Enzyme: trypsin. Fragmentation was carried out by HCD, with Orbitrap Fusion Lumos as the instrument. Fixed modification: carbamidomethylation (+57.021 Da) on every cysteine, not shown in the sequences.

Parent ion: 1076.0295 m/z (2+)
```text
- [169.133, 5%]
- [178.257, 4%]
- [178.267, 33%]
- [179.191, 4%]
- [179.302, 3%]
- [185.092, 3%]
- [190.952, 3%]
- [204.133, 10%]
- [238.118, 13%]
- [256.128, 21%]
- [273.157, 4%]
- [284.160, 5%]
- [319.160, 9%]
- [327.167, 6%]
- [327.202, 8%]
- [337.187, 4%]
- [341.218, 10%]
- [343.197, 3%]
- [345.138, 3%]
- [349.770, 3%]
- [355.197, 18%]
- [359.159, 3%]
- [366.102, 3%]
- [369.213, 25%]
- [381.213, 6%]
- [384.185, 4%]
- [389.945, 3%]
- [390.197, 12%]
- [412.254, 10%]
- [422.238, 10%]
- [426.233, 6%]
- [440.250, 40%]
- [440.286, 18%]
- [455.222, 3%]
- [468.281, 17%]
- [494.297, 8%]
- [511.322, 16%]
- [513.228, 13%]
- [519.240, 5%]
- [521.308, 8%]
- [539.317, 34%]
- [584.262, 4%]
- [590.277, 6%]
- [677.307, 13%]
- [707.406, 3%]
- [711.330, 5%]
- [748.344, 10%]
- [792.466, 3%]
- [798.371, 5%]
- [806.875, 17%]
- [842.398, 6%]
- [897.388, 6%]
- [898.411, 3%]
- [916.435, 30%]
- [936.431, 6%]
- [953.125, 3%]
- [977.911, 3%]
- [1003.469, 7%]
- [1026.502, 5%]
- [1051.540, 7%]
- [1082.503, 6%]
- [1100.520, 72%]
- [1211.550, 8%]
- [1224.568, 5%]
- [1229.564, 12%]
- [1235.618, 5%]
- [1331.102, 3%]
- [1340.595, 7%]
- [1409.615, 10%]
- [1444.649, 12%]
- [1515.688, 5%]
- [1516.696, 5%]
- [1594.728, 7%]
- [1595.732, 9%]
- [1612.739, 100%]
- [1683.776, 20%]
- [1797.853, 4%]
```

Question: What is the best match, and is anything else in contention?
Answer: VPSALAPASQEPSPAASAEADGK (confidence 99%)

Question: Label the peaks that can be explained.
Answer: 1612.739 y17, 1100.520 y12, 440.250 int(PSALA), 539.317 b6, 916.435 y10, 369.213 int(PSAL), 256.128 int(PSA), 1683.776 y18, 440.286 a5, 355.197 b4, 468.281 b5, 806.875 y17²⁺, 511.322 a6, 677.307 y7, 238.118 int(PSA-H2O), 513.228 int(PASQE), 1444.649 y15, 390.197 y4, 1229.564 y13, 204.133 y2, 748.344 y8, 1595.732 y17-H2O isotope, 319.160 y3, 1211.550 y13-H2O, 521.308 b6-H2O, 327.202 a4, 1594.728 y17-H2O, 1340.595 y14-NH3, 1051.540 b11, 1003.469 y11, 590.277 y6, 327.167 int(APAS), 1082.503 y12-H2O, 842.398 y18²⁺, 519.240 y5, 284.160 b3, 1516.696 y16 isotope, 1235.618 b13, 169.133 a2, 1515.688 y16, 1026.502 y22²⁺, 337.187 b4-H2O, 384.185 int(PASQ), 707.406 b8, 185.092 int(PS), 343.197 int(SALA), 345.138 int(SQE)

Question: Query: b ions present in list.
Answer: b3, b4, b5, b6, b8, b11 and b13.

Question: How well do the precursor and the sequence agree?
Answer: Calculation gives m/z 1076.0318, hence an error of -2.2 ppm.

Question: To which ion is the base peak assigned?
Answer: For m/z 1612.739, the assignment is y17: the last 17 residues (PASQEPSPAASAEADGK), charge 1+.

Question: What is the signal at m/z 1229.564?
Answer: The ion y13 accounts for m/z 1229.564: the last 13 residues (EPSPAASAEADGK), charge 1+.